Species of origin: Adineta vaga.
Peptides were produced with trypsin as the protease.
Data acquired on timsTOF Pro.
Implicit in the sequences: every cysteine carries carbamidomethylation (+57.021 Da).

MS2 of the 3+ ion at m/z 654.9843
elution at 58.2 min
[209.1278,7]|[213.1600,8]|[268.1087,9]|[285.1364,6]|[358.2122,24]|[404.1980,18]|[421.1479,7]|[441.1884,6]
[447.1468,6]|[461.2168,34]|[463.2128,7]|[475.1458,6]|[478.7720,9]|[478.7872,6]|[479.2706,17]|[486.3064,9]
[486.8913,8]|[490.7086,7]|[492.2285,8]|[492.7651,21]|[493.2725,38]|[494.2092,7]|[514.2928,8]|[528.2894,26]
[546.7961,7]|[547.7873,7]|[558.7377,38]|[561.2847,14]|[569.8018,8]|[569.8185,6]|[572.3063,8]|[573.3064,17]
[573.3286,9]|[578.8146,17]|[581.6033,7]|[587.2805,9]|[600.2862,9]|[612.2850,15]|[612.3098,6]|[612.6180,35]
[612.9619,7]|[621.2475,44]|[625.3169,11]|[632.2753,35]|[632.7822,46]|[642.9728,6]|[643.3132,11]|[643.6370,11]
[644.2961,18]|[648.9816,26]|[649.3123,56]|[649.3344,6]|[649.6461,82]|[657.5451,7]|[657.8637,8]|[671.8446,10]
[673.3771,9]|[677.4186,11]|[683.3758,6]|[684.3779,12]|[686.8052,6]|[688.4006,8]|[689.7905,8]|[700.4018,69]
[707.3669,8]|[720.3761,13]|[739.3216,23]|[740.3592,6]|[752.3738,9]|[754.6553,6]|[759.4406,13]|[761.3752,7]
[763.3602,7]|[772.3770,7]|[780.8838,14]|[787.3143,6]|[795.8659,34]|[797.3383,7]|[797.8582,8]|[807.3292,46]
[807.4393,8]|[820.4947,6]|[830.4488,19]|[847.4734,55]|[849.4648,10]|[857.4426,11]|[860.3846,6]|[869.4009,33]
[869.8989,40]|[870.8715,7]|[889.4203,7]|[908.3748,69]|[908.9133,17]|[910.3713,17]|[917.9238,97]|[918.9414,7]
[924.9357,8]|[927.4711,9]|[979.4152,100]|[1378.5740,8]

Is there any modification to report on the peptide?
No, there is none to report.

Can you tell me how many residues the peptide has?
16 residues long.

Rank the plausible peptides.
KPFIVDFHATWCGPCK
Conf.: firm, 99%

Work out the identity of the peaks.
b2-NH3 at 209.1278; IV internal at 213.1600; FH internal at 285.1364; PFI internal at 358.2122; y3 at 404.1980; y4 at 461.2168; CGPC internal at 475.1458; b4 at 486.3064; b8²⁺ at 492.7651; b9²⁺ at 528.2894; y9²⁺ at 558.7377; b10-H2O²⁺ at 569.8018; PFIVD internal at 572.3063; b10²⁺ at 578.8146; y15³⁺ at 612.2850; y5 at 621.2475; y10²⁺ at 632.2753; y10²⁺ 13C at 632.7822; parent-H2O³⁺ at 648.9816; parent-NH3³⁺ at 649.3123; parent-NH3³⁺ 13C at 649.6461; b11²⁺ at 671.8446; b6-NH3 at 683.3758; y11²⁺ at 689.7905; b6 at 700.4018; y12²⁺ at 739.3216; y13²⁺ at 795.8659; y6 at 807.3292; b7-NH3 at 830.4488; b7 at 847.4734; y14-H2O²⁺ at 860.3846; y14²⁺ at 869.4009; y14²⁺ 13C at 869.8989; y7 at 908.3748; b15²⁺ at 908.9133; y15²⁺ at 917.9238; y8 at 979.4152; y11 at 1378.5740